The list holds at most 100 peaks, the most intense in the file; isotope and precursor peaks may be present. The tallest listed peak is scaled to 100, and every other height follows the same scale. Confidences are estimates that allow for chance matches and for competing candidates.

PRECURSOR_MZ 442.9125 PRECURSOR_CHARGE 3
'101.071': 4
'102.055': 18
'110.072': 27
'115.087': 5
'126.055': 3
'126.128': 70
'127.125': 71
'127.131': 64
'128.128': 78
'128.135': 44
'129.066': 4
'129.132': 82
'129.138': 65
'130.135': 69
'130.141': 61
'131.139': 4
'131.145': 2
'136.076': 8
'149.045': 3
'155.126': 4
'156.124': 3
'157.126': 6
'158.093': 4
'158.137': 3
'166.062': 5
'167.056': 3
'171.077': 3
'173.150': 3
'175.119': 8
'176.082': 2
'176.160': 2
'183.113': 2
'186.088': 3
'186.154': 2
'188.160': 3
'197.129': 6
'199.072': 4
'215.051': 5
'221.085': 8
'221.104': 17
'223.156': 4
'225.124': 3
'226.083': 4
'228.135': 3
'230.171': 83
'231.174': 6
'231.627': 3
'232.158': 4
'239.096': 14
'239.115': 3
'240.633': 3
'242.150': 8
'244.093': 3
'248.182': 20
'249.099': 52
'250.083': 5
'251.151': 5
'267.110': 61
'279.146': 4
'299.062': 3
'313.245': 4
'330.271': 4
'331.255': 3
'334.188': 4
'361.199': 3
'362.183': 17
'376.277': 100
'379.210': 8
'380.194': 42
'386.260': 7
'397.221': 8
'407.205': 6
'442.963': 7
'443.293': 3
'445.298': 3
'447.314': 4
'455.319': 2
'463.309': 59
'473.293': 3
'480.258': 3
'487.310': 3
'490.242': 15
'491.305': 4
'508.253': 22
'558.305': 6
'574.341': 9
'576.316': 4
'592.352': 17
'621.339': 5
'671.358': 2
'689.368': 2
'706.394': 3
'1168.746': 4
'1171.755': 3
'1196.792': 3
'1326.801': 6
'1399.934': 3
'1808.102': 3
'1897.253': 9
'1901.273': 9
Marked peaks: y1 +K(tmt) = 376.277, y2 +S = 463.309, y2++ = 232.158, y3 +E = 592.352, y4 +N = 706.394, b2 +EH = 267.110, b3 +I = 380.194, b4 +Q = 508.253, b5 +L = 621.339, y2-H2O = 445.298, y2-H2O++ = 223.156, y3-H2O = 574.341, y4-NH3 = 689.368, b2-H2O = 249.099, b3-H2O = 362.183, b4-H2O = 490.242, a1 = 102.055, a2 = 239.115, a4 = 480.258, int. NE-H2O = 226.083, int. LN = 228.135, int. IQ = 242.150, int. NE = 244.093, int. HI = 251.151, int. HIQ = 379.210, imm Q = 101.071, imm H = 110.072, cleaved tag = 230.171, tag reporter = 126.128, tag reporter = 127.125, tag reporter = 127.131, tag reporter = 128.128, tag reporter = 128.135, tag reporter = 129.132, tag reporter = 129.138, tag reporter = 130.135, tag reporter = 130.141, tag reporter = 131.139, tag reporter = 131.145, cleaved tag isotope = 231.174
First choice: EHIQLNESK(tmt)
Probability correct: 0.99
Molecular formula: C54[13C]4H96N15[15N]O19
Calculated monoisotopic mass: 1325.7142 Da
Share of listed intensity explained: 81%
Bond coverage: 7 of 8
Order not fixed by the main ion series: E1-H2

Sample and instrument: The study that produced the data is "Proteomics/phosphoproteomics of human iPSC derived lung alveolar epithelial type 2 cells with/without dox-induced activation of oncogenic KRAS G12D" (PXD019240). The sample originates from Homo sapiens. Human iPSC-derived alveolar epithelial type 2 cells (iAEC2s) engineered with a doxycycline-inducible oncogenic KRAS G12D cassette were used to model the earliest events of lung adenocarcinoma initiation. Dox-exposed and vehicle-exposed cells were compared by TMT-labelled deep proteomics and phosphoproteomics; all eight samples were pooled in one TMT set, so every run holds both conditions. Recorded for this sample: strain: iPSC line with NKX2-1 GFP and SFTPC tdTomato reporters; material: iPSC-derived alveolar epithelial type 2 cells; genotype: doxycycline-inducible KRAS G12D in AAVS1; extract: whole proteome; tmt mix: doxycycline vs vehicle. Enzymatic digestion was performed using trypsin. Which instrument? Q Exactive HF-X. The software merged each recognised isotope cluster into one peak at charge 1.